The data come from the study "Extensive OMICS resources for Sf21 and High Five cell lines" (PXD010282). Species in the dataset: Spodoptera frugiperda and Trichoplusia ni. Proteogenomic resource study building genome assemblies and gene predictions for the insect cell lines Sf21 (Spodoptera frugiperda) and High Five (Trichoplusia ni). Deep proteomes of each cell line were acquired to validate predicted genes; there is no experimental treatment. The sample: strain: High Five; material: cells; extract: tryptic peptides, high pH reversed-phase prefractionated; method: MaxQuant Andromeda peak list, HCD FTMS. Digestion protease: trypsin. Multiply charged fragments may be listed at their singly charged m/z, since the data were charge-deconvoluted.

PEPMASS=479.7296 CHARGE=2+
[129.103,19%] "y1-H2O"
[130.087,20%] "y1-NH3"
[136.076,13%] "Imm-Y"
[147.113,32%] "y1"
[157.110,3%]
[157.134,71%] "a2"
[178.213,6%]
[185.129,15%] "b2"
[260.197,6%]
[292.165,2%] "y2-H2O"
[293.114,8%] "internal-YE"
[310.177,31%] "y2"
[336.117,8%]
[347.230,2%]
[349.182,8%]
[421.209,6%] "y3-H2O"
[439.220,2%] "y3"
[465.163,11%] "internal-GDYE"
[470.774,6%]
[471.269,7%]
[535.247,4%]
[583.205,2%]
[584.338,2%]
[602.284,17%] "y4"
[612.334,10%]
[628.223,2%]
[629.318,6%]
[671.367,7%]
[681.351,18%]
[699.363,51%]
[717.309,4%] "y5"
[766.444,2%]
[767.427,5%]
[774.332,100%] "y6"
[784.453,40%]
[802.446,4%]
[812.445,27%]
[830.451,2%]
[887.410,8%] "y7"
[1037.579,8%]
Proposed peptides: {"ALGDYEYK": "99%"}
Mods: none; Formula: C44H63N9O15; Monoisotopic mass: 957.4444 Da; Precursor mass error: +0.3 ppm; Matched intensity: 61%; Backbone bonds with an ion: 7 of 7; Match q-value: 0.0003; Precursor neutral mass: 957.445 Da